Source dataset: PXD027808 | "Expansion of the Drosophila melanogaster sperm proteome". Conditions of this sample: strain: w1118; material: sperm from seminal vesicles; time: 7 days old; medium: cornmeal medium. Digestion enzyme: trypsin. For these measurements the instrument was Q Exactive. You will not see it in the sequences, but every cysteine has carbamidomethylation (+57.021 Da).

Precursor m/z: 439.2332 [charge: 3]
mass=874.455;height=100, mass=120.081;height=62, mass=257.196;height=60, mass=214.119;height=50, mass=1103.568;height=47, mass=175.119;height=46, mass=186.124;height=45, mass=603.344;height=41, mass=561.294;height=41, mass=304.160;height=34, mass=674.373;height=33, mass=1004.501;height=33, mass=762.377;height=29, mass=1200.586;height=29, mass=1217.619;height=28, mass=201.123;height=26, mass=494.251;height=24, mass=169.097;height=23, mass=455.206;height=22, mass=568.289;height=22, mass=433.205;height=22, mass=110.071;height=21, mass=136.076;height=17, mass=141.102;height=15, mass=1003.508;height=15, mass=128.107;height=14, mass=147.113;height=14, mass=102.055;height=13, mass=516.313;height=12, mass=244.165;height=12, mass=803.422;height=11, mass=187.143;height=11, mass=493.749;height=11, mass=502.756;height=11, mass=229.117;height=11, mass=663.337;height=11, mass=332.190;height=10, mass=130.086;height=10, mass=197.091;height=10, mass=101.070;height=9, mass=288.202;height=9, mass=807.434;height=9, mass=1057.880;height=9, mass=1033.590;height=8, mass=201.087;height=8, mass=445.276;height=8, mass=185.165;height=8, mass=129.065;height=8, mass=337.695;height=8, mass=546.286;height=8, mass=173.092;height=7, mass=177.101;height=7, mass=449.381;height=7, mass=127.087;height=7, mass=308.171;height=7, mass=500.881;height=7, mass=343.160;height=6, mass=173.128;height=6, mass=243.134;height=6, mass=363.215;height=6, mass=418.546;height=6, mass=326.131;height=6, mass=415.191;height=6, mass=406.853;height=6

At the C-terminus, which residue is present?
Arginine, symbol R.

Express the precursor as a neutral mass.
1314.678 Da, from (m/z − 1.00728) × 3.

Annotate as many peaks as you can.
175.12: y1 +R
304.16: y2 +E
433.21: y3 +E
561.29: y4 +K
674.37: y5 +L
337.70: y5^2
803.42: y6 +E
874.46: y7 +A
1003.51: y8 +E
214.12: b2 +VN
415.19: y3-18
493.75: y8-17^2
197.09: b2-17
186.12: a2
343.16: int(NVE)
102.06: imm E

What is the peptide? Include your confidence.
VNVEAELKEER
Posterior probability: 99%
Further peaks fit a co-eluting peptide: HGLM[Oxidation]LM[Oxidation]GPTGSGK, charge 3, m/z 439.88; its peaks: y1 147.11, b3 308.17, b4 455.21, y6 546.29, b5 568.29